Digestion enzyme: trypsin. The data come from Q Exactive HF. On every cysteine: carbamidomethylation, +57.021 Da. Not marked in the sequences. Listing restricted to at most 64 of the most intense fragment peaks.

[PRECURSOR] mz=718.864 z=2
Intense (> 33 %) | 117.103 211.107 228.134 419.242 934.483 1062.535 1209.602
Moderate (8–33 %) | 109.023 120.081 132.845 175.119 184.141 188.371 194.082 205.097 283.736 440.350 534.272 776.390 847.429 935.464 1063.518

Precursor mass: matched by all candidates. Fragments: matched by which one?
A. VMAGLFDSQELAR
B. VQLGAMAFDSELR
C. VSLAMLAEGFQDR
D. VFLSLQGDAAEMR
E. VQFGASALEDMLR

Selected: E, VQFGASALEDMLR. The counts of b and y ions that match are 1 for A, 3 for B, 2 for C, 1 for D and 9 for E.

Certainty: 0.99
Peak annotations: 175.119 (y1), 419.242 (y3), 534.272 (y4), 776.390 (y6), 847.429 (y7), 934.483 (y8), 1062.535 (y10), 1209.602 (y11), 228.134 (b2), 211.107 (b2-NH3), 205.097 (internal-FG), 120.081 (Imm-F)